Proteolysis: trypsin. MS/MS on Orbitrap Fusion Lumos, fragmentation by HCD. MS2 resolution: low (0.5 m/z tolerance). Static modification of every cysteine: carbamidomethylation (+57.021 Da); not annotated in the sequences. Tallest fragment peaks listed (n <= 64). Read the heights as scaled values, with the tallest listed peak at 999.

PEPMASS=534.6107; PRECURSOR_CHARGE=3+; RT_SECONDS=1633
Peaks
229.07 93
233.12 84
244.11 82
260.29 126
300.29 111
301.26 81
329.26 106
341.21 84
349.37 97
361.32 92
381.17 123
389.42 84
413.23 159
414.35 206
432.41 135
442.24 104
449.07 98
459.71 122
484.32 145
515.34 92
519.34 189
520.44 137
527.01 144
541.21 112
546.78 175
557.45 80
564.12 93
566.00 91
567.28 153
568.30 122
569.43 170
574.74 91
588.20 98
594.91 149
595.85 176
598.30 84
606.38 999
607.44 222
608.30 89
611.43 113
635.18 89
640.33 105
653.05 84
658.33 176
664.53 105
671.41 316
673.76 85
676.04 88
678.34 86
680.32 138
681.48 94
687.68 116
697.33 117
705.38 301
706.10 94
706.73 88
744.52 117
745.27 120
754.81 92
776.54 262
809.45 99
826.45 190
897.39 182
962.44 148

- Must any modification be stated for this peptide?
  No, there is none to report.

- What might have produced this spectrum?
  IWNPEGEAVSSATLK
Confidence: 99%

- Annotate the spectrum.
  606.38 [y6], 671.41 [b13²⁺], 705.38 [y7], 776.54 [y8], 607.44 [y6 M+1], 414.35 [b3 or y4-H2O], 826.45 [b7], 519.34 [y5], 897.39 [b8], 594.91 [y12²⁺], 962.44 [y10], 680.32 [b6-NH3], 432.41 [y4], 260.29 [y2], 697.33 [b6], 300.29 [b2], 640.33 [b5], 361.32 [y3]

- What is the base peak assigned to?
  What appears at m/z 606.38 is y6, namely the last 6 residues (SSATLK), charge 1+.

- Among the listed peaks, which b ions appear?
  b2, b5, b6, b7, b8 and b13.

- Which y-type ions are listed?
  y2, y3, y4, y5, y6, y7, y8, y10 and y12.